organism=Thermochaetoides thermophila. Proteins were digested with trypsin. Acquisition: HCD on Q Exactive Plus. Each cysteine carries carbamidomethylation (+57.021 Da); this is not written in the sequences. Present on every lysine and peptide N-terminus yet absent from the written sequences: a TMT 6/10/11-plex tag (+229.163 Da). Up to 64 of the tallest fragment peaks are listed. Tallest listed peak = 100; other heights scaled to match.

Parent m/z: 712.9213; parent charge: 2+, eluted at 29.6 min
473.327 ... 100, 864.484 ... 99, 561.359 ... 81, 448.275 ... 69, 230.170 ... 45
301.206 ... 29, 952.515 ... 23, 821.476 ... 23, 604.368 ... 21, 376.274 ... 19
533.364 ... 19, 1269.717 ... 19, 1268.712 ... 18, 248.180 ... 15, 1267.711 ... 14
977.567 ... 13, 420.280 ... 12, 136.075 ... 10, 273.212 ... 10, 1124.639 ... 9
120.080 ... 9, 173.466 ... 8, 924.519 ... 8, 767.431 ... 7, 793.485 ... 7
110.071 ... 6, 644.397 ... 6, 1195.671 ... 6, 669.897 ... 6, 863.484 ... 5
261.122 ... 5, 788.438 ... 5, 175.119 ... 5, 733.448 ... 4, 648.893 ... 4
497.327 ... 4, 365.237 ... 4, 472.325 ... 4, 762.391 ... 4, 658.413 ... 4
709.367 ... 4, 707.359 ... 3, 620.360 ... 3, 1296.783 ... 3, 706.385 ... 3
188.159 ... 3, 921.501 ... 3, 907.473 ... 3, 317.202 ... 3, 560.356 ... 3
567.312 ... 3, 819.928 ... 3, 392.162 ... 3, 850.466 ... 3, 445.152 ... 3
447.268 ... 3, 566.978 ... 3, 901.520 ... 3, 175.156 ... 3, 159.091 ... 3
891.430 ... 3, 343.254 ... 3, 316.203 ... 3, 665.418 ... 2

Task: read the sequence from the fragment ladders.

A neutral mass of 1423.828 Da follows from the precursor at m/z 712.9213 with charge 2+.

Start at 19.018 (water plus a proton) and follow the y series from the C-terminus:
y1 376.274: +357.256 = K(+229.16)
y2 473.327: +97.053 = P
y3 604.368: +131.041 = M
y4 767.431: +163.063 = Y
y5 864.484: +97.053 = P
y6 977.567: +113.083 = L/I
y7 1124.639: +147.072 = F
Intact peptide (MH+) less the final y ion: 300.20 = A with the terminal +229.16

Starting from a proton (1.007), the b series reads from the N-terminus:
b1 301.206: +300.199 = A with the terminal +229.16
b2 448.275: +147.069 = F
b3 561.359: +113.084 = L/I
b4 658.413: +97.054 = P
b5 821.476: +163.063 = Y
b6 952.515: +131.039 = M
MH+ minus water minus the last b ion: 454.31 = a gap that fits K(+229.16) + P (order open)

The matched peptide reads AFLPYMPK and has a calculated mass of 1423.830 Da. The ladders do not distinguish L from I.

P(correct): 99%
Peak annotations: 473.327 -> y2, 864.484 -> y5, 561.359 -> b3, 448.275 -> b2, 230.170 -> whole tag, 301.206 -> b1, 952.515 -> b6, 821.476 -> b5, 604.368 -> y3, 376.274 -> y1, 533.364 -> a3, 977.567 -> y6, 420.280 -> a2, 136.075 -> imm Y, 273.212 -> a1, 1124.639 -> y7, 120.080 -> imm F, 924.519 -> a6, 767.431 -> y4, 793.485 -> a5, 261.122 -> internal-PY, 658.413 -> b4, 392.162 -> internal-PYM